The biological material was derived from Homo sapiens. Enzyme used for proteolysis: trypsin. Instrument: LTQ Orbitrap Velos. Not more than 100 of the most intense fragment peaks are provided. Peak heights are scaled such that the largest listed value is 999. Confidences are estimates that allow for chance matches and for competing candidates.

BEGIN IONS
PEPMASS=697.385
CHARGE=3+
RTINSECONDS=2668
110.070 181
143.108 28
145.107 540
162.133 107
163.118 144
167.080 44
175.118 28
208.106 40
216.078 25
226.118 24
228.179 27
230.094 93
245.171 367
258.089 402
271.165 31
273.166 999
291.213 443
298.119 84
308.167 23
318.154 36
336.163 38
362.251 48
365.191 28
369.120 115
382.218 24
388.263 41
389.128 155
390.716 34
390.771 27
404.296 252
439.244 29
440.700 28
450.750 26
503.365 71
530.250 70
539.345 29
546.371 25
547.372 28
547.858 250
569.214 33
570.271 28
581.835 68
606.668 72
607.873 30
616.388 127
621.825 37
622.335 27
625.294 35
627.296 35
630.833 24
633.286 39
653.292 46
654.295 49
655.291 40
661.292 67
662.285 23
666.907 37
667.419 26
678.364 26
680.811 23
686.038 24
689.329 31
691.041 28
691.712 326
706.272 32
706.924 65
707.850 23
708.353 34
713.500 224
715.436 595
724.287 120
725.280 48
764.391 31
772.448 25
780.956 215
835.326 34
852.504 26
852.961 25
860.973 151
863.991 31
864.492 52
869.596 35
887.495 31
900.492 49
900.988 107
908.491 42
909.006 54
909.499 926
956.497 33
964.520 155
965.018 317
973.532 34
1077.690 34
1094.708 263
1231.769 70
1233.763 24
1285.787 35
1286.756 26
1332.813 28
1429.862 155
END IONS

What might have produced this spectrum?
[+144.1021]-QPC[+57.0215]MPTHPQRPLVLK[+144.1021]
Chance of being right: 99%

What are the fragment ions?
110.070 → imm. H
145.107 → whole tag
226.118 → internal-PQ
230.094 → internal-PC[+57.0215]-CO
245.171 → a(1)
258.089 → internal-PC[+57.0215]
273.166 → b(1)
291.213 → y(1)
318.154 → internal-PTH-H2O
336.163 → internal-PTH
382.218 → internal-PQR
389.128 → internal-PC[+57.0215]M
404.296 → y(2)
503.365 → y(3)
530.250 → b(3)
539.345 → y(8)-NH3^2
547.858 → y(8)^2
606.668 → y(14)^3
607.873 → y(9)-NH3^2
616.388 → y(9)^2
633.286 → a(4)
661.292 → b(4)
662.285 → b(4) iso1
666.907 → y(10)^2
667.419 → y(10)^2 iso1
680.811 → b(10)-NH3^2
689.329 → b(10)^2
691.712 → precursor-NH3^3
706.924 → y(11)-NH3^2
713.500 → y(5)
715.436 → y(11)^2
724.287 → internal-PC[+57.0215]MPTH
725.280 → internal-PC[+57.0215]MPTH iso1
772.448 → y(12)-NH3^2
780.956 → y(12)^2
860.973 → y(13)^2
869.596 → y(6)
900.988 → y(14)-NH3^2
909.499 → y(14)^2
1077.690 → y(8)-NH3
1094.708 → y(8)
1231.769 → y(9)
1332.813 → y(10)
1429.862 → y(11)